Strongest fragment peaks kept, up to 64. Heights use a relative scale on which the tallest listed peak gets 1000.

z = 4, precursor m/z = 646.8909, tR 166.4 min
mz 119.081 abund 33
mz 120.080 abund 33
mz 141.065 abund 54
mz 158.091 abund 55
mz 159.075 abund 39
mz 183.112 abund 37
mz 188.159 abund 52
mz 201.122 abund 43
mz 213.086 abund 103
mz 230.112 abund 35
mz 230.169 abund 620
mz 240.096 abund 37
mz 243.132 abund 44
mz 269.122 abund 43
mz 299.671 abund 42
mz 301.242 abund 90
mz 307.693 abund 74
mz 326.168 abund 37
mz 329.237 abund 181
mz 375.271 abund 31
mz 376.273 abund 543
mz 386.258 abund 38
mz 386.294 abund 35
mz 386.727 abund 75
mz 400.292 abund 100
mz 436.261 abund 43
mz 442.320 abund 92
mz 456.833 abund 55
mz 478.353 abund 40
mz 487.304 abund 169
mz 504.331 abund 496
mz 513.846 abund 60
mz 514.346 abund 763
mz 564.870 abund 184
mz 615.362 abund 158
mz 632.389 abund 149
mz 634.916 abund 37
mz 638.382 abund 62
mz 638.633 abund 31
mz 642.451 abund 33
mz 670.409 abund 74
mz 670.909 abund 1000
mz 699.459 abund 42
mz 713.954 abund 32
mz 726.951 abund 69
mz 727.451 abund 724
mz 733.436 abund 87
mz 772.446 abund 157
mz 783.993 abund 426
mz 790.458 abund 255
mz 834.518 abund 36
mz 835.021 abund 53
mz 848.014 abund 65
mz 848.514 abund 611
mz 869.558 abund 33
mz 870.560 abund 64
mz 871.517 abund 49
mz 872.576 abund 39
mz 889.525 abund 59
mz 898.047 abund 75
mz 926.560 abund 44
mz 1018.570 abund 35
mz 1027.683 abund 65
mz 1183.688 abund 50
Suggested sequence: (tmt)-VLK(tmt)LDTPDLLEVGTQQK(tmt) - 99%
Formula: C108[13C]12H205N24[15N]3O34 | Precursor error: -4.3 ppm | Intensity explained: 85% | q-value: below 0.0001 | Protein match: Intercellular adhesion molecule 1 (Icam1, Q00238) | Position in protein: 218-234 | Precursor neutral mass: 2583.534 Da
Explained peaks: 141.065 is int. GT-H2O, 159.075 is int. GT, 213.086 is int. PD, 230.112 is int. TQ, 230.169 is cleaved tag, 243.132 is int. LE, 301.242 is a1, 326.168 is int. PDL, 329.237 is b1, 376.273 is y1, 386.727 is y5-H2O 2+, 400.292 is b3 2+, 436.261 is y6-H2O 2+, 442.320 is b2, 456.833 is b4 2+, 487.304 is y2-NH3, 504.331 is y2, 514.346 is b5 2+, 564.870 is b6 2+, 615.362 is y3-NH3, 632.389 is y3, 670.909 is b8 2+, 699.459 is int. LK(tmt)LD, 727.451 is b9 2+, 733.436 is y4, 772.446 is y5-H2O, 783.993 is b10 2+, 790.458 is y5, 848.514 is b11 2+, 871.517 is y6-H2O, 889.525 is y6, 898.047 is b12 2+, 926.560 is b13 2+, 1018.570 is y7, 1027.683 is b5

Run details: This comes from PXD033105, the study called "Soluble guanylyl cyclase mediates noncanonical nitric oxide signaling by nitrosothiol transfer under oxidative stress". The study covers Mus musculus and Rattus norvegicus. The digesting enzyme was trypsin. The instrument in this experiment was Q Exactive HF.